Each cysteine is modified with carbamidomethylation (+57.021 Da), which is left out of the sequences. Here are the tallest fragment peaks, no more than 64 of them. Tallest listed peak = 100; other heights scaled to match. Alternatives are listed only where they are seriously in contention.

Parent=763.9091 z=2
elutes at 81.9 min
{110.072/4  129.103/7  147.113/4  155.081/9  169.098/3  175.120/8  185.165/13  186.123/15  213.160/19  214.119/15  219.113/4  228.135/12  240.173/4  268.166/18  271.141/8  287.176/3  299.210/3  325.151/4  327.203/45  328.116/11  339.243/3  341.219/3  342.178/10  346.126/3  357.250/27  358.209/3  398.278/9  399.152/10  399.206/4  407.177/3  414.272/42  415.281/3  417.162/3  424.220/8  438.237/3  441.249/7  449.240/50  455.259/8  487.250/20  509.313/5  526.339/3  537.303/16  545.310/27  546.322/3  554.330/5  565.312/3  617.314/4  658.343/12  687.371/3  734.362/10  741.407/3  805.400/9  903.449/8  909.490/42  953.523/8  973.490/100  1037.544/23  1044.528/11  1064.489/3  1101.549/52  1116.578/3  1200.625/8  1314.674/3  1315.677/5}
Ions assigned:
ion	m/z
y1	175.120
y7	734.362
y8	805.400
y10	973.490
y10(2+)	487.250
y11	1044.528
y12	1101.549
y13	1200.625
y14	1314.674
b2	213.160
b3	327.203
b6	554.330
y8-64	741.407
y10-64	909.490
y12-64	1037.544
b6-17	537.303
a2	185.165
a3	299.210
a6	526.339
internal AP	169.098
internal NV-28	186.123
internal NV	214.119
internal LN	228.135
internal NVG	271.141
internal NVGA	342.178
y14+i	1315.677
First choice: VLNVGAPAAGM[Oxidation]NAAVR
Estimated probability: 0.70
Other candidates: VINVGAPAAGM[Oxidation]NAAVR (prob. 0.30)

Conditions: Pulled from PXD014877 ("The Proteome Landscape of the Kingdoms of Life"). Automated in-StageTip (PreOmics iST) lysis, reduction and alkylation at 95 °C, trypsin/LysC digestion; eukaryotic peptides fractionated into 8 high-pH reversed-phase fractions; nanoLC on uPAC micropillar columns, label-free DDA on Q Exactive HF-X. Conditions of this sample: organism: Gallus gallus; fraction: high-pH fraction 7. Proteins were subjected to digestion with trypsin. Fragmentation mode: HCD.